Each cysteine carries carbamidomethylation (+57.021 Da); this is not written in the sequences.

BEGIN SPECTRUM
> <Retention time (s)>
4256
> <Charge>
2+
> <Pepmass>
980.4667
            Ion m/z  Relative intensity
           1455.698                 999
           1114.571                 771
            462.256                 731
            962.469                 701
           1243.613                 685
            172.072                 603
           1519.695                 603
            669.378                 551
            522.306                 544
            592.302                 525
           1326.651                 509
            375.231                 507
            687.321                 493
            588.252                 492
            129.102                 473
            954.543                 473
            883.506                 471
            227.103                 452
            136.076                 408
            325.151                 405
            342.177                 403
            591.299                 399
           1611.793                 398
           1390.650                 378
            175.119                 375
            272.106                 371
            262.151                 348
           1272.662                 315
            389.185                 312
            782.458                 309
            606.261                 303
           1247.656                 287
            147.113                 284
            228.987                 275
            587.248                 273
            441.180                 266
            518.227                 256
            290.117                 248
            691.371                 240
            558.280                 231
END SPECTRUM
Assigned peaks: b2 = 172.072 | y1 = 175.119 | y2 = 262.151 | b4-NH3 = 325.151 | b4 = 342.177 | y4 = 522.306 | y5 = 669.378 | y11-NH3++ = 687.321 | y6 = 782.458 | y7 = 883.506 | y8 = 954.543 | y9 = 1114.571 | y10 = 1243.613 | y11-CH4SO = 1326.651 | y11 = 1390.650 | y12-CH4SO = 1455.698 | y12 = 1519.695 | y14-CH4SO = 1611.793
Peptide: GNIGVEM(ox)ECATLFFLSR
Est. probability: 0.99
Chemical formula: C85H134N22O27S2; Calculated monoisotopic mass: 1958.9230 Da; Error: -2.1 ppm; Share of listed intensity explained: 53%; Precursor neutral mass: 1958.919 Da

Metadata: Conditions of this sample: organism: Metallosphaera javensis; material: whole cells; treatment: none (host monoculture). Proteolysis was carried out with trypsin. The instrument in this experiment was Orbitrap Exploris 480; ions were fragmented by HCD.